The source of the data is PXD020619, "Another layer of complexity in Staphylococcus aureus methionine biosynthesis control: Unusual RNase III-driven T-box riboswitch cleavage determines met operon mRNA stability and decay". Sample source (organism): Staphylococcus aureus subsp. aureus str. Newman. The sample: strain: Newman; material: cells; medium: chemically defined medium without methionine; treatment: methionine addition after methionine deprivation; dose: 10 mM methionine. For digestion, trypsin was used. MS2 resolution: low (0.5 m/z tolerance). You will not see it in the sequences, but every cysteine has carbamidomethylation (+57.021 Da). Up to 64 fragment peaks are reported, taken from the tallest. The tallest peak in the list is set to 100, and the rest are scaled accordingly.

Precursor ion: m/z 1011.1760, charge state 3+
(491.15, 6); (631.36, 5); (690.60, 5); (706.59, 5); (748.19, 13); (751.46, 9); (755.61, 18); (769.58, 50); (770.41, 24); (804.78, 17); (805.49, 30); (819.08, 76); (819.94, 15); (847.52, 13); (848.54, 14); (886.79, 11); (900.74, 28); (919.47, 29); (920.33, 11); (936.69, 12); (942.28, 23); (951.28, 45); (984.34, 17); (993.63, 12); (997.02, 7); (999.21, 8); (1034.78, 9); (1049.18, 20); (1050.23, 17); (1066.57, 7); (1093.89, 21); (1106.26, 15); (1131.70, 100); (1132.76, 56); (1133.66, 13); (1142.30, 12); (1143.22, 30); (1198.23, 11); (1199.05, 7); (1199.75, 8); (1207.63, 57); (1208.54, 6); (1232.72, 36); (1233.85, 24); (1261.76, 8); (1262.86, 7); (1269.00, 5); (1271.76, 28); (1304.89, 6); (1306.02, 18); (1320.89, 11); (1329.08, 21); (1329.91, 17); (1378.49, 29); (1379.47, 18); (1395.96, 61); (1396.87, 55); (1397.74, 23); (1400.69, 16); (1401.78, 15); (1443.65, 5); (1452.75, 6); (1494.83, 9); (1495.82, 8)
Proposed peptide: YIVDKEVSMGYDHVYTPVLANVDLYK - 99%
Chemical formula: C140H211N31O42S | Calculated monoisotopic mass: 3030.5049 Da | Precursor mass error: +0.4 ppm | Cleavages seen: 14 of 25 | Protein's organism: Staphylococcus aureus | Precursor neutral mass: 3030.506 Da
Fragment assignments: 751.46 = y6+, 1034.78 = y9+, 1131.70 = y10+, 1232.72 = y11+, 1395.96 = y12+, 1494.83 = y13+, 748.19 = y13++, 984.34 = y17++, 1329.08 = y23++, 1378.49 = y24++, 919.47 = y24+++, 491.15 = b4+, 847.52 = b7+, 1400.69 = b12+, 769.58 = b13++, 819.08 = b14++, 900.74 = b15++, 951.28 = b16++, 1049.18 = b18++, 1443.65 = b25++, 805.49 = y21+++ or y7-NH3+, 1198.23 = b21++ or y21-H2O++, 1132.76 = y10+ isotope, 1233.85 = y11+ isotope, 1396.87 = y12+ isotope, 1401.78 = b12+ isotope, 1495.82 = y13+ isotope